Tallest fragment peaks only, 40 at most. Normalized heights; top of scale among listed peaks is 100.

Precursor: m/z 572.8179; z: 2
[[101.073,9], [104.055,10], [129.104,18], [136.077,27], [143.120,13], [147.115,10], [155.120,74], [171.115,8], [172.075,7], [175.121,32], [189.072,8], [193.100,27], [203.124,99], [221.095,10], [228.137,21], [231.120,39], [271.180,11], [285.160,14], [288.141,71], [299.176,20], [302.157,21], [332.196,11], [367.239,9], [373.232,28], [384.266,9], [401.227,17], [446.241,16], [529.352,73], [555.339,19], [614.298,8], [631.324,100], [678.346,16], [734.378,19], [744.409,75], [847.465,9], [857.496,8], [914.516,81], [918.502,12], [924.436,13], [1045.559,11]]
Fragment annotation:
147.115 y1+ +K
332.196 y4+ +GAG
446.241 y5+ +N
631.324 y7+ +GQ
744.409 y8+ +I
857.496 y9+ +L
914.516 y10+ +G
1045.559 y11+ +M
231.120 b2+ +VM
288.141 b3+ +G
401.227 b4+ +L
129.104 y1-H2O+
614.298 y7-NH3+
203.124 a2+
373.232 a4+
143.120 GL-CO internal
171.115 GL internal
172.075 NG internal
189.072 MG internal
302.157 MGL internal
101.073 immonium Q
104.055 immonium M
Match: VMGLIGQNGAGK
Match probability: 0.99
Alternatives: none close
Modified residues: none; Theoretical neutral mass: 1143.6070 Da; Share of listed intensity explained: 62%; Cleavages seen: 8 of 11; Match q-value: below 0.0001
Further peaks fit a co-eluting peptide: LNAIDGITSNK (2+, m/z 573.32): b2+ 228.137, b3+ 299.176, y7+ 734.378, y8+ 847.465, y9+ 918.502

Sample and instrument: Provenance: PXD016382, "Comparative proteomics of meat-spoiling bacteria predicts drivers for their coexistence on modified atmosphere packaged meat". Experimental condition: material: bacterial cells; medium: meat simulation medium; time: exponential growth phase. Protein digestion was performed with trypsin. Fragmentation by HCD; spectra measured on Q Exactive HF-X.